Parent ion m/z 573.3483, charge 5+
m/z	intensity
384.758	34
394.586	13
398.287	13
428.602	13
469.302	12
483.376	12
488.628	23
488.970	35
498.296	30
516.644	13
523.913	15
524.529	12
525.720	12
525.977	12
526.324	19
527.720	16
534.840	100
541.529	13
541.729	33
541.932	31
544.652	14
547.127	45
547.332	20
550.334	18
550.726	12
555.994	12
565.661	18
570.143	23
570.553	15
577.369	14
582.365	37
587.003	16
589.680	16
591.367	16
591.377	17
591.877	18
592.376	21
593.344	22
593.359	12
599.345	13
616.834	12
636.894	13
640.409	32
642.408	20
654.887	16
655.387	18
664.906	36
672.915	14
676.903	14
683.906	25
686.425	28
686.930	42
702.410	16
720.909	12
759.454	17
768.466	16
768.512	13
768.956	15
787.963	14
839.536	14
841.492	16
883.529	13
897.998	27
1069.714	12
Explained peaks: 686.425 (y12^2), 841.492 (y14^2 +FY), 550.726 (y23^5), 398.287 (b3 +LRK), 640.409 (b5 +LE), 768.512 (b6 +K), 384.758 (b6^2), 883.529 (b7 +D), 534.840 (b9^2 +GK), 591.367 (b10^2 +I), 394.586 (b10^3), 664.906 (b11^2 +F), 897.998 (b15^2), 599.345 (y5-17), 759.454 (y13-17^2), 526.324 (b9-17^2), 582.365 (b10-18^2), 787.963 (b13-18^2), 686.930 (y12^2+i)
Interpretation: LRKLEKDGKIFYTTTPVKKWKAVL
Estimated confidence: fairly high, 90%
PTMs: none
Elemental formula: C136H224N34O33
Calculated mass: 2861.6895 Da
Intensity explained: 38%
Bond coverage: 10 of 23
Protein match: Endoribonuclease LACTB2 (Lactb2, Q99KR3)
Protein positions: 265-288
Protein's organism: Mus musculus
Precursor neutral mass: 2861.705 Da

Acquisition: Source species: Mus musculus. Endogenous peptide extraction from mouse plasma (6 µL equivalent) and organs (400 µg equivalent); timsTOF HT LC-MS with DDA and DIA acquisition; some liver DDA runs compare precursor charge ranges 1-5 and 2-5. No protease step here; the peptides were measured undigested. Spectrometer: timsTOF HT.